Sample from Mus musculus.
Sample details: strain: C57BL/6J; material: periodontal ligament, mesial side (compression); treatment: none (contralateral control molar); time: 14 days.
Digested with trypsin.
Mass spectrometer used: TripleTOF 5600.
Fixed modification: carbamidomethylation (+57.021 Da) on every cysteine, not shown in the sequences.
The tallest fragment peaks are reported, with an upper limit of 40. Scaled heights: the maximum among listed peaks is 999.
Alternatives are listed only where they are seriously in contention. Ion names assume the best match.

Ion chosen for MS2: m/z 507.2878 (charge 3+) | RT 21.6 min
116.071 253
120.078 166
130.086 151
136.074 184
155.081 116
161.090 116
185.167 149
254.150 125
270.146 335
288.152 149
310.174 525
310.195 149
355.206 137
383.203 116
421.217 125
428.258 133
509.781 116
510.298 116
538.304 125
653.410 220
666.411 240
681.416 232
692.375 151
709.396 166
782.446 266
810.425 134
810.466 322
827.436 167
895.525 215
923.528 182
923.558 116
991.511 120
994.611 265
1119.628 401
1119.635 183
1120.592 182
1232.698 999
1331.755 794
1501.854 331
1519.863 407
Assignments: 310.174 = y2; 692.375 = y6; 509.781 = y9^2; 1119.628 = y10; 1232.698 = y11; 1331.755 = y12; 288.152 = b3; 130.086 = y1-NH3; 270.146 = b3-H2O; 810.466 = b8-H2O; 161.090 = a2; 155.081 = internal PG; 254.150 = internal PGV; 428.258 = internal TGLR; 136.074 = Imm-Y
Match: STVLTGLRPGVEYK (0.90)
Formula: C68H114N18O21
Theoretical neutral mass: 1518.8406 Da
Error: +0.6 ppm
Bond coverage: 6 of 13
Protein match: Tenascin-N (Tnn, Q80Z71)